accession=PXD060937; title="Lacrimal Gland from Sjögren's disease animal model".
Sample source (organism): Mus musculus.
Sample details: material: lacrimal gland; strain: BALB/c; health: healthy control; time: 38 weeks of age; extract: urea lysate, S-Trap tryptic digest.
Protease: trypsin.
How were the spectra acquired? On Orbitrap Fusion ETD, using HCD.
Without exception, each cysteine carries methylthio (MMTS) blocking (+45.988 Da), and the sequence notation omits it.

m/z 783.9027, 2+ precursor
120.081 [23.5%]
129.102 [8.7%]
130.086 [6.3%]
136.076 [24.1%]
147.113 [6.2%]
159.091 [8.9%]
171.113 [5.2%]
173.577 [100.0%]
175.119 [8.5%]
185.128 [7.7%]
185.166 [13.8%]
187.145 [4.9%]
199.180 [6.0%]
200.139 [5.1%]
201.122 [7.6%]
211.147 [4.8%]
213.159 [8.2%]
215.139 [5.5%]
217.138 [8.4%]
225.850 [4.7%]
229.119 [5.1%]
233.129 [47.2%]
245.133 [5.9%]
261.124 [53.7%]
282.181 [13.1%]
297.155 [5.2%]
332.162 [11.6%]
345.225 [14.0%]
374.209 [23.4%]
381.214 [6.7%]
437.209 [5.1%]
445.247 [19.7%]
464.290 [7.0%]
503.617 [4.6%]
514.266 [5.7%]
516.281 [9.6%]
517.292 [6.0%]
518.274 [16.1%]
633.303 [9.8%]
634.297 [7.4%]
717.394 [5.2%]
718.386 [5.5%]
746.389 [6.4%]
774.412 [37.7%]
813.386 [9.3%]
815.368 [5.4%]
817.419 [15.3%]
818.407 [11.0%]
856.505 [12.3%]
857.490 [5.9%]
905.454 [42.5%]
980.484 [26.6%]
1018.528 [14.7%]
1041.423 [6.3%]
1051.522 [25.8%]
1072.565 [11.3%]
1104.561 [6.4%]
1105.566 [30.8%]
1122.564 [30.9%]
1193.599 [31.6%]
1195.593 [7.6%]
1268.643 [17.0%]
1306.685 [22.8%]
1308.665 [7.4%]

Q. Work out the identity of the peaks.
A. 147.113 -> y1 +K; 381.214 -> y3 +FS; 518.274 -> y4 +H; 633.303 -> y5 +D; 746.389 -> y6 +L; 817.419 -> y7 +A; 980.484 -> y8 +Y; 1051.522 -> y9 +A; 1122.564 -> y10 +A; 1193.599 -> y11 +A; 1306.685 -> y12 +L; 261.124 -> b2 +PY; 374.209 -> b3 +L; 445.247 -> b4 +A; 516.281 -> b5 +A; 129.102 -> y1-H2O; 130.086 -> y1-NH3; 1104.561 -> y10-H2O; 233.129 -> a2; 185.128 -> internal LA; 201.122 -> internal LD-CO; 229.119 -> internal LD; 120.081 -> Imm-F; 136.076 -> Imm-Y

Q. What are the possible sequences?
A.
#1 PYLAAAYALDHFSK [confident]